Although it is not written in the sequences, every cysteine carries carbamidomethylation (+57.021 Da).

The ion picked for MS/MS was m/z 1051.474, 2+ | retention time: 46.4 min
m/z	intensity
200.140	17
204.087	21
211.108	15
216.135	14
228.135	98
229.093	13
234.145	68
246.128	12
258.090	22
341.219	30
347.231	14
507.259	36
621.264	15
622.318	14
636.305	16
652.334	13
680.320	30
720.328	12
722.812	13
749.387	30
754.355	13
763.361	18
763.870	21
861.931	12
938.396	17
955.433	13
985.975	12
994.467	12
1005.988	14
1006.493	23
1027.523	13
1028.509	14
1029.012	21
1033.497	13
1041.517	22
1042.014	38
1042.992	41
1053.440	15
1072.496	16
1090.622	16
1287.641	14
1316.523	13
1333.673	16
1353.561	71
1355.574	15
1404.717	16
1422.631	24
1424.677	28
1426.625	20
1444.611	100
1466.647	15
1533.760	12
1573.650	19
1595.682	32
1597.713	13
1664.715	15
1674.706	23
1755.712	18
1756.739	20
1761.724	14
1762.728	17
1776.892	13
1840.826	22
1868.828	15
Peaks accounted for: 234.145 y2 +SK; 347.231 y3 +I; 507.259 y4 +C; 636.305 y5 +E; 749.387 y6 +I; 1072.496 y9 +VSD[Cation:Na]; 1444.611 y12 +PCD; 722.812 y12++; 1573.650 y13 +E; 1674.706 y14 +T; 1761.724 y15 +S; 228.135 b2 +LN; 341.219 b3 +L; 1353.561 b12; 1466.647 b13 +I; 1595.682 b14 +E; 1755.712 b15 +C; 1868.828 b16 +I; 216.135 y2-H2O; 211.108 b2-NH3; 200.140 a2; 258.090 internal PC; 1762.728 y15 iso1
Candidate peptides: {"LNLSTEPCDVSDIECISK with a sodium ion in place of a proton (+21.982 Da); the site is not settled": "90%"}
Observed mass: 2100.933 Da

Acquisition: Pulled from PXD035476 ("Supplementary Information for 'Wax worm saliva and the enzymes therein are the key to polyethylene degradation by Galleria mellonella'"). Sample organism: Galleria mellonella. Recorded for this sample: material: saliva; time: larva; medium: beeswax. Digested with trypsin. Data acquired on Q Exactive HF.